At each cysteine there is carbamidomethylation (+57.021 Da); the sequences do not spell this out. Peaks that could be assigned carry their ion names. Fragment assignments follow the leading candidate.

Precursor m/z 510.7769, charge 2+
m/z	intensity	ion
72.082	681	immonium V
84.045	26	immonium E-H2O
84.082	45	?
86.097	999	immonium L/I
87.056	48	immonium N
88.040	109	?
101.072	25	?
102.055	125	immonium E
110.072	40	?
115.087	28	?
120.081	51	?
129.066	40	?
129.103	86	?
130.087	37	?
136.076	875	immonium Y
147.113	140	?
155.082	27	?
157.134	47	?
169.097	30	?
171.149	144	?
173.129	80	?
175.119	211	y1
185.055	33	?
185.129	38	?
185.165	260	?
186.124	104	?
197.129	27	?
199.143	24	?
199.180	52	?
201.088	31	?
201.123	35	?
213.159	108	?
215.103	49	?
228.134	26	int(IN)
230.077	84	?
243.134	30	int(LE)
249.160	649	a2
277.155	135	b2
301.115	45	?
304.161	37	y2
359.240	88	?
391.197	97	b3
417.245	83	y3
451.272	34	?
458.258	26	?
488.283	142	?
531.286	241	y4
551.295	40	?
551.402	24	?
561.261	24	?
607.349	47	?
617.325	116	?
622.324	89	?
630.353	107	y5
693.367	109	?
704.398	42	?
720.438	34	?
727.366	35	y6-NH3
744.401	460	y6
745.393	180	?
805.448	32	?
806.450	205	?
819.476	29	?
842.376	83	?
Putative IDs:
1. YINVNLER, 95%
Modified residues: none
Formula: C45H73N13O14
Explained intensity: 61%
Backbone bonds with an ion: 6 of 7
Precursor neutral mass: 1019.539 Da

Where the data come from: Sample species: Homo sapiens. Experimental condition: material: erythroid cells differentiated from umbilical cord blood; fraction: SCX fraction 4; method: label-free, Q Exactive. Fragmentation type: HCD.